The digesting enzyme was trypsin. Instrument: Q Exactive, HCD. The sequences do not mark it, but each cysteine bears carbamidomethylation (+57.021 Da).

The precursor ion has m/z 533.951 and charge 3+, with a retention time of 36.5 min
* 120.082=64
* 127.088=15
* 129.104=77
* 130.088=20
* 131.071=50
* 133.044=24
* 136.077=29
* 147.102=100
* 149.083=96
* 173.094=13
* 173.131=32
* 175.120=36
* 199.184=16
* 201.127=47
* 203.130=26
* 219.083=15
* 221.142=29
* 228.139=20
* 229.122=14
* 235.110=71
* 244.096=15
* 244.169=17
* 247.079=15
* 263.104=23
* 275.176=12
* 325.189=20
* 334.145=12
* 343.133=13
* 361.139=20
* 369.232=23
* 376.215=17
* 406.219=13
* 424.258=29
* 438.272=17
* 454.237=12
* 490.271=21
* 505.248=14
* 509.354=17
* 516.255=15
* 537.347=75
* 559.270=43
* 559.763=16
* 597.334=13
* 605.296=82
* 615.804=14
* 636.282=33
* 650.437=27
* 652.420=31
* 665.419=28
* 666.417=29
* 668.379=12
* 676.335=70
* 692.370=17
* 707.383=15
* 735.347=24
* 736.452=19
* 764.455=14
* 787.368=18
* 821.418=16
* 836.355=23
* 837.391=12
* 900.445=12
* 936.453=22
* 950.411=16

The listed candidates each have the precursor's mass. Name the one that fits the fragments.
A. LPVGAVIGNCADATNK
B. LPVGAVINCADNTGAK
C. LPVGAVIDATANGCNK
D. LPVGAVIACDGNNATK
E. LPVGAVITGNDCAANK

B

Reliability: very high
Peak annotations: 275.176 y(3), 376.215 y(4), 490.271 y(5), 605.296 y(6), 676.335 y(7), 836.355 y(8), 950.411 y(9), 438.272 b(5), 537.347 b(6), 650.437 b(7), 764.455 b(8), 129.104 y(1)-18, 130.088 y(1)-17, 201.127 y(2)-17, 735.347 y(15)-17^2, 509.354 a(6), 228.139 internal VGA, 325.189 internal PVGA, 424.258 internal PVGAV, 133.044 imm C(cam)